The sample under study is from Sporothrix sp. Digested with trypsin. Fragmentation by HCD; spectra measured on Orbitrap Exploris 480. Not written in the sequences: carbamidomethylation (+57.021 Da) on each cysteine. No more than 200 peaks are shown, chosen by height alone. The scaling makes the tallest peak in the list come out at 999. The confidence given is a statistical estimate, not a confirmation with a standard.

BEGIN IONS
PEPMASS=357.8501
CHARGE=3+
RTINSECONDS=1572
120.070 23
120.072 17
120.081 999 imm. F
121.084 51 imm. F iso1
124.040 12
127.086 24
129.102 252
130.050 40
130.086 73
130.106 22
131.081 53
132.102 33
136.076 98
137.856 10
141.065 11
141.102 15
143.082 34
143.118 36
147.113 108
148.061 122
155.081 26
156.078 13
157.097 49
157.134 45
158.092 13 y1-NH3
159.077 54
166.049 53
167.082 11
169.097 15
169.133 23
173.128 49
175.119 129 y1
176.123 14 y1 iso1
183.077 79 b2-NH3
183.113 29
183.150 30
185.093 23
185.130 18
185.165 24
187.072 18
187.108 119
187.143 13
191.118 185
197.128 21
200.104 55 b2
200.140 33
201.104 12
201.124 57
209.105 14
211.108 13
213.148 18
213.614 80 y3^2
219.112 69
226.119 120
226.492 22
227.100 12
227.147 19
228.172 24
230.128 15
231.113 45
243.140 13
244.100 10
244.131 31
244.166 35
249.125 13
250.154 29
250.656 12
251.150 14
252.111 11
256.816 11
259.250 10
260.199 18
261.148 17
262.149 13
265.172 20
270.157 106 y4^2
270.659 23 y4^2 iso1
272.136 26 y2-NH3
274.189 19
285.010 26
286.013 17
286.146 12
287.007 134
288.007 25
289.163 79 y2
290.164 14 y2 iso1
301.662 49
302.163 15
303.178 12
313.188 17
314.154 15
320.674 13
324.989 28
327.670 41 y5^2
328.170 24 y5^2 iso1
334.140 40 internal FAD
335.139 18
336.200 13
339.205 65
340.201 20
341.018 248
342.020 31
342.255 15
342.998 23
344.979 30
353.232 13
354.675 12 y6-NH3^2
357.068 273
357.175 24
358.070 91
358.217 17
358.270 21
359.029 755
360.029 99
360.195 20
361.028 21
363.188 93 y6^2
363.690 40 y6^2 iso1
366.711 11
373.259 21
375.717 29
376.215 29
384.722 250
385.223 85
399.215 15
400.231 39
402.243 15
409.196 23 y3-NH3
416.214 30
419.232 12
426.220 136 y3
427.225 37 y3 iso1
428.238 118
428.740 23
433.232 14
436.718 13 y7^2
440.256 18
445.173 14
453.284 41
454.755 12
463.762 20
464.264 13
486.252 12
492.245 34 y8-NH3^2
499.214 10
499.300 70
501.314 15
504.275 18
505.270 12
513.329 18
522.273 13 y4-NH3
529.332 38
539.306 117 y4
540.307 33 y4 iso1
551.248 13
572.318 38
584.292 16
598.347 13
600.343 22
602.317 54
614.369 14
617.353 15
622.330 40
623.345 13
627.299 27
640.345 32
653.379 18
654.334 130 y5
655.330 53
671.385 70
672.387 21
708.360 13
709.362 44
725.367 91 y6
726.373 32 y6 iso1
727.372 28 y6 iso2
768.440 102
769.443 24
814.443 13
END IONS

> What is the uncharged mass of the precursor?
That works out to 1070.528 Da: (m/z − 1.00728) × 3.

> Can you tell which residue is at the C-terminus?
It is arginine (R).

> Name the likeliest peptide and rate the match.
{"AQFADLHNR": "very high, 99%"}

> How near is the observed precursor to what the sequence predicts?
Referenced to the computed m/z of 357.8492, the error is +2.5 ppm.

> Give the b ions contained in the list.
b2.

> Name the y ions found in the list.
y1, y2, y3, y4, y5, y6 and y7.

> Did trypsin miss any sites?
Zero.